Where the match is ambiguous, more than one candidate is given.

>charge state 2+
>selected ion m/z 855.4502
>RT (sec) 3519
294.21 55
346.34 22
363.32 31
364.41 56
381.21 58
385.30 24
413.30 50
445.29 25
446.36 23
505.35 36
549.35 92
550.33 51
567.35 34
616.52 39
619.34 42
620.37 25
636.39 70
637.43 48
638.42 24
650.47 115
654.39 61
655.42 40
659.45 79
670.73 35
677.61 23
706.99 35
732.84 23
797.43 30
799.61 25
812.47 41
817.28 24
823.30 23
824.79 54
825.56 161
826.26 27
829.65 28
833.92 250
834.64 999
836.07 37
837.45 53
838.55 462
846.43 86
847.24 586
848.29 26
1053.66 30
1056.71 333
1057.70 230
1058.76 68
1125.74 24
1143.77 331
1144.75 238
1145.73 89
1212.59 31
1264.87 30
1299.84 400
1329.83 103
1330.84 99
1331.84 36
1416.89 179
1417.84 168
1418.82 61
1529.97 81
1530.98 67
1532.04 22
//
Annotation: y_4 446.36 | y_6 616.52 | y_10 1056.71 | y_11 1143.77 | y_12 1329.83 | y_13 1416.89 | y_14 1529.97 | b_2 294.21 | b_3 381.21 | b_4 567.35 | b_5 654.39 | b_11 1264.87 | y_11-H2O 1125.74 | b_3-H2O 363.32 | b_4-H2O 549.35 | b_5-H2O 636.39 | precursor-H2O++ 846.43 | y_10 M+1 1057.70 | y_11 M+1 1144.75 | y_12 M+1 1330.84 | y_13 M+1 1417.84 | y_14 M+1 1530.98
Best candidate: [+43.0058]-HLSWSPETLAVTTPK
Probability: 85%
Mods: carbamylation on the N-terminus; Formula: C77H120N20O24; Precursor error: +4.3 ppm; Matched intensity: 36%; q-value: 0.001; Measured neutral mass: 1708.886 Da

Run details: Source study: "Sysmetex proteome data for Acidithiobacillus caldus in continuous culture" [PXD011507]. Sample origin: Acidithiobacillus caldus. Reference proteome of the acidophilic sulfur-oxidising bacterium Acidithiobacillus caldus grown axenically in continuous culture, part of a biomining project studying planktonic and biofilm cells of single and mixed acidophile cultures on chalcopyrite. Sample conditions: strain: DSM 8584; genome: GCF_000175575.2; setting: axenic continuous culture, 38 °C; medium: Mackintosh basal salt medium with 5 mM potassium tetrathionate, pH 2.0. Enzyme used for proteolysis: trypsin. Precursors were fragmented using CID; instrument: LTQ Orbitrap Elite. Fragments were measured at unit resolution, so match them within 0.5 m/z.